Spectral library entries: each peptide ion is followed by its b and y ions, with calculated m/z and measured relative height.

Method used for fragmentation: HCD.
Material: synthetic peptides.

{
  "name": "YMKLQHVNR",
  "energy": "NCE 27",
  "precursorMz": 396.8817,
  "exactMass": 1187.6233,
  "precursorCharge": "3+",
  "mass_to_charge": [175.119, 194.619, 212.107, 263.148, 268.649, 289.162, 295.111, 327.178, 383.720, 388.230, 401.207, 423.206, 447.767, 450.742, 507.763, 513.287, 525.289, 536.290, 653.348, 664.349, 766.432, 801.408, 894.527],
  "intensity": [6, 1, 1, 13, 1, 14, 4, 3, 20, 26, 3, 1, 100, 1, 1, 73, 29, 2, 20, 1, 21, 1, 1],
  "annotation": ["y1", "y3++", "b3++", "y4++", "b4++", "y2", "b2", "y5++", "y6++", "y3", "b6++", "b3", "y7++", "b7++", "b8++", "y8++", "y4", "b4", "y5", "b5", "y6", "b6", "y7"]
}

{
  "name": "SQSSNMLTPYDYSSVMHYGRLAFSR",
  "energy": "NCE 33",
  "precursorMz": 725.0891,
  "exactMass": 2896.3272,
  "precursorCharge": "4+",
  "mass_to_charge": [175.119, 216.098, 303.130, 553.796, 593.341, 619.317, 635.245, 651.309, 668.851, 683.660, 712.367, 717.342, 755.883, 837.414, 879.402, 894.928, 976.460, 1024.986, 1075.510, 1132.052, 1197.572],
  "intensity": [24, 38, 8, 5, 5, 12, 11, 4, 12, 17, 22, 5, 40, 50, 4, 50, 40, 100, 23, 10, 4],
  "annotation": ["y1", "b2", "b3", "y9++", "y5", "y10++", "b6", "y16+++", "y11++", "y17+++", "y12++", "y18+++", "y13++", "y14++", "b23+++", "y15++", "y16++", "y17++", "y18++", "y19++", "y20++"]
}

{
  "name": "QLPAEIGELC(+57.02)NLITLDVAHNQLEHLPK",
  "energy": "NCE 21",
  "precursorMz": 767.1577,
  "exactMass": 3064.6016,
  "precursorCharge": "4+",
  "mass_to_charge": [242.150, 244.166, 339.203, 410.240, 538.958, 539.282, 576.653, 593.820, 614.348, 643.354, 652.362, 652.366, 700.868, 705.705, 709.388, 743.400, 757.410, 786.414, 805.421, 807.934, 838.430, 843.116, 864.476, 886.130, 909.809, 921.018, 942.160, 951.515, 978.039, 978.537, 1058.054, 1111.545, 1114.596, 1115.596, 1179.118, 1207.628, 1225.588, 1338.672],
  "intensity": [38, 2, 1, 1, 2, 8, 7, 1, 1, 2, 15, 15, 9, 9, 3, 10, 16, 3, 24, 85, 18, 16, 91, 2, 2, 14, 100, 8, 25, 26, 18, 3, 3, 4, 1, 4, 6, 3],
  "annotation": ["b2", "y2", "b3", "b4", "y14+++", "b5", "y15+++", "y10++", "y16+++", "y11++", "y17+++", "b6", "y12++", "y18+++", "b7", "y19+++", "y13++", "y20+++", "y21+++", "y14++", "b8", "y22+++", "y15++", "y23+++", "y24+++", "y16++", "y25+++", "b9", "y17++", "y8", "y18++", "b10", "y19++", "y9", "y20++", "y21++", "b11", "b12"]
}

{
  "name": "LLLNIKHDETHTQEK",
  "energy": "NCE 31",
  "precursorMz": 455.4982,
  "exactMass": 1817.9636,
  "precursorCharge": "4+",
  "mass_to_charge": [147.113, 227.175, 276.155, 321.664, 372.188, 404.214, 455.897, 493.911, 505.262, 531.606, 562.752, 569.300, 626.799, 642.321, 683.341, 740.363, 743.368, 796.905, 872.411, 987.438, 1124.497],
  "intensity": [23, 27, 6, 8, 17, 2, 9, 23, 16, 100, 40, 38, 31, 11, 24, 44, 8, 11, 8, 10, 10],
  "annotation": ["y1", "b2", "y2", "y5++", "y6++", "y3", "y11+++", "y12+++", "y4", "y13+++", "y9++", "y14+++", "y10++", "y5", "y11++", "y12++", "y6", "y13++", "y7", "y8", "y9"]
}

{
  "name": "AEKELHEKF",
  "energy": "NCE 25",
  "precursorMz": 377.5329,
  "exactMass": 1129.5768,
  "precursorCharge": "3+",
  "mass_to_charge": [166.086, 201.087, 280.645, 294.181, 329.182, 337.187, 354.687, 401.708, 419.209, 423.224, 458.225, 465.756, 483.256, 530.277, 560.283, 571.309, 673.367, 708.367, 802.409, 837.410],
  "intensity": [20, 25, 12, 13, 5, 21, 8, 5, 7, 13, 16, 100, 13, 45, 18, 4, 7, 3, 15, 5],
  "annotation": ["y1", "b2", "y4++", "y2", "b3", "y5++", "b6++", "y6++", "b7++", "y3", "b4", "y7++", "b8++", "y8++", "y4", "b5", "y5", "b6", "y6", "b7"]
}

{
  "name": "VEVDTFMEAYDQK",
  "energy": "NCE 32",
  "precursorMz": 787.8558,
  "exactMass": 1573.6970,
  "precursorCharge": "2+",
  "mass_to_charge": [147.113, 229.118, 275.171, 390.198, 443.214, 544.261, 553.262, 624.299, 753.341, 884.382, 1031.450, 1132.498, 1247.525, 1346.593],
  "intensity": [15, 100, 17, 18, 5, 4, 19, 17, 17, 26, 19, 16, 24, 16],
  "annotation": ["y1", "b2", "y2", "y3", "b4", "b5", "y4", "y5", "y6", "y7", "y8", "y9", "y10", "y11"]
}

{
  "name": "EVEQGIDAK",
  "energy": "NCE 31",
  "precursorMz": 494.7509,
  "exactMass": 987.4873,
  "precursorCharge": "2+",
  "mass_to_charge": [147.113, 218.150, 229.118, 316.174, 333.177, 358.161, 380.695, 446.261, 503.282, 543.241, 631.341, 760.384, 859.452],
  "intensity": [18, 48, 21, 4, 54, 2, 3, 10, 100, 5, 35, 71, 4],
  "annotation": ["y1", "y2", "b2", "y6++", "y3", "b3", "y7++", "y4", "y5", "b5", "y6", "y7", "y8"]
}

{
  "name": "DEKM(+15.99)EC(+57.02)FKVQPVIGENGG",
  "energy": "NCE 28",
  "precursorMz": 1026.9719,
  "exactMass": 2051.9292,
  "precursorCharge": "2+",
  "mass_to_charge": [133.061, 247.104, 373.172, 376.146, 433.168, 520.207, 546.252, 645.320, 649.250, 656.289, 704.815, 742.373, 754.350, 809.280, 810.892, 839.402, 870.432, 903.924, 904.937, 956.349, 960.945, 969.458, 989.456, 1097.595, 1183.512, 1244.663, 1311.571, 1404.694, 1507.692],
  "intensity": [2, 26, 13, 4, 28, 7, 50, 3, 11, 4, 5, 100, 20, 6, 26, 10, 16, 17, 18, 9, 20, 12, 5, 10, 16, 4, 35, 4, 5],
  "annotation": ["y2", "y3", "b3", "y4", "y5", "b4", "y6", "y7", "b5", "b10++", "b11++", "y8", "b12++", "b6", "b13++", "b14++", "y9", "b15++", "y16++", "b7", "b16++", "y17++", "b17++", "y11", "b9", "y12", "b10", "y13", "b12"]
}

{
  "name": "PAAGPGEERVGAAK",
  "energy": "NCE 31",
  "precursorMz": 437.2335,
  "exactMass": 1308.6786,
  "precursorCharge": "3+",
  "mass_to_charge": [145.097, 147.113, 169.097, 218.150, 240.134, 297.156, 301.193, 346.208, 365.714, 394.208, 433.212, 458.746, 507.272, 511.257, 535.783, 546.775, 571.302, 582.294, 601.378, 606.820, 730.421, 859.463, 916.485, 1070.559],
  "intensity": [3, 34, 61, 15, 26, 10, 3, 4, 12, 19, 5, 5, 80, 10, 100, 15, 84, 7, 5, 67, 10, 4, 13, 6],
  "annotation": ["y3++", "y1", "b2", "y2", "b3", "b4", "y6++", "y4", "y7++", "b5", "b9++", "y9++", "y10++", "b11++", "y11++", "b12++", "y12++", "b13++", "y6", "y13++", "y7", "y8", "y9", "y11"]
}